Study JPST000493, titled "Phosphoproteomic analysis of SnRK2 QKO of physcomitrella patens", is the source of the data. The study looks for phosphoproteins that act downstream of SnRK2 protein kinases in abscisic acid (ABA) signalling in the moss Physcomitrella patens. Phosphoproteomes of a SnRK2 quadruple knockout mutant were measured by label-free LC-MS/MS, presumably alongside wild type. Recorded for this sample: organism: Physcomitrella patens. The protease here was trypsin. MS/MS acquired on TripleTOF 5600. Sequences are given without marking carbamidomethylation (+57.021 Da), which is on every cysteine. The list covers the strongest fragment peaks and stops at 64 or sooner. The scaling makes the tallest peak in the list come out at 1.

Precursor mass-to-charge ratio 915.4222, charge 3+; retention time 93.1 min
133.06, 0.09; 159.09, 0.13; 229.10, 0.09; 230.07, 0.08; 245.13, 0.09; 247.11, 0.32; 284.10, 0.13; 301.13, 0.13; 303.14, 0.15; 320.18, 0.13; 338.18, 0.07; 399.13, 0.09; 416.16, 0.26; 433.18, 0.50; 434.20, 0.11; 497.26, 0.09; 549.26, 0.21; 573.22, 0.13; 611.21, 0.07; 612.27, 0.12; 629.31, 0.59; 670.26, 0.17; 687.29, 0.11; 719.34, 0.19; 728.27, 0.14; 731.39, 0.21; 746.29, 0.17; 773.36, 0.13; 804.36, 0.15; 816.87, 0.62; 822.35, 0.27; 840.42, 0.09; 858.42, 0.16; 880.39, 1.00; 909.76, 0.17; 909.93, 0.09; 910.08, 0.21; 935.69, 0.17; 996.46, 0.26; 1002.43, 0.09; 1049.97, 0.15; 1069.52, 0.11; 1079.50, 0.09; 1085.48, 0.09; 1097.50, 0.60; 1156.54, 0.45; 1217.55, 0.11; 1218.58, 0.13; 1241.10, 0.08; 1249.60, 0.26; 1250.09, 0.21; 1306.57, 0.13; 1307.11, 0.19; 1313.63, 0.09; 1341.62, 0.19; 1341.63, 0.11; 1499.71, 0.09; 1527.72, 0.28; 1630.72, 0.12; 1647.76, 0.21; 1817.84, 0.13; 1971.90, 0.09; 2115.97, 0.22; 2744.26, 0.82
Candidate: YRPSSQYNTPFWTTNQGSPVWNN (probable)
Mods: none | Matched intensity: 57% | Backbone bonds with an ion: 10 of 22 | Neutral mass: 2743.245 Da | Cleavage: one end was not made by the enzyme | Order not shown by the fragments: Y1-R2, P3-Q6, Y7-N8, P10-F11, T13-Q16, G17-S18, P19-V20
Interpreted peaks:
- 159.09: W immonium
- 229.10: y2-H2O+
- 230.07: y2-NH3+
- 245.13: internal-PF
- 247.11: y2+
- 301.13: internal-WN
- 303.14: b2-NH3+
- 320.18: b2+
- 416.16: y3-NH3+
- 433.18: y3+
- 549.26: b9++
- 612.27: y5-NH3+
- 629.31: y5+
- 719.34: b6+
- 773.36: y7+
- 909.76: precursor-NH3+++
- 996.46: b8+
- 1049.97: b18-NH3++
- 1079.50: b9-H2O+
- 1097.50: b9+
- 1156.54: b20++
- 1217.55: y11+
- 1249.60: b21++
- 1313.63: a11+
- 1341.62: b11+
- 1499.71: a12+
- 1527.72: b12+
- 1630.72: y14-NH3+
- 1647.76: y14+
- 1971.90: b16+
- 2115.97: b18+
- 2744.26: precursor+